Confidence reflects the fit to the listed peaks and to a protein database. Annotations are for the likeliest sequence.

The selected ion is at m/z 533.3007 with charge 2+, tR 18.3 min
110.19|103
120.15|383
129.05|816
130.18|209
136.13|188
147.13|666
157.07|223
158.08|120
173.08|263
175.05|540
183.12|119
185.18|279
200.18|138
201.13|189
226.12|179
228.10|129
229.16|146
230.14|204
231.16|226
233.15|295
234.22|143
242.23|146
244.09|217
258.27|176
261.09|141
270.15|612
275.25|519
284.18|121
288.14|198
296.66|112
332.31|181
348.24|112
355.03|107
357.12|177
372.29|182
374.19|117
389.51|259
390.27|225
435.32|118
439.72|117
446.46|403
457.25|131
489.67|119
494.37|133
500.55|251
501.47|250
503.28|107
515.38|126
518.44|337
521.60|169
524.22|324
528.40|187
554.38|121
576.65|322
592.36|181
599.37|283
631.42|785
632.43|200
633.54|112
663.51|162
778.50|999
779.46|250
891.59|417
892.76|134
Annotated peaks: 120.15 (imm. F), 129.05 (y1-H2O), 147.13 (y1 or a2), 157.07 (b2-H2O), 175.05 (b2), 270.15 (b3-H2O), 275.25 (y2), 288.14 (b3), 372.29 (y3-H2O), 390.27 (y3), 435.32 (b4), 446.46 (y7++), 518.44 (y4), 524.22 (p-H2O++), 631.42 (y5), 632.43 (y5 isotope), 778.50 (y6), 779.46 (y6 isotope), 891.59 (y7), 892.76 (y7 isotope)
Suggested sequence: SSLFLQDKK (99%)
Elemental formula: C48H80N12O15; Theoretical neutral mass: 1064.5866 Da; Mass error: +0.2 ppm; Intensity explained: 52%; Measured neutral mass: 1064.587 Da

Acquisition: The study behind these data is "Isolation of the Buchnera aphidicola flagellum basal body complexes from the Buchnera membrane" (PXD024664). Taxon: Buchnera aphidicola str. APS (Acyrthosiphon pisum). Recorded for this sample: strain: APS (symbiont of Acyrthosiphon pisum); material: Buchnera cells isolated from pea aphids; host: Acyrthosiphon pisum line LSR1, 4th instar. Proteins were cut into peptides with trypsin. Run on Orbitrap Fusion. Fragments were measured at unit resolution, so match them within 0.5 m/z.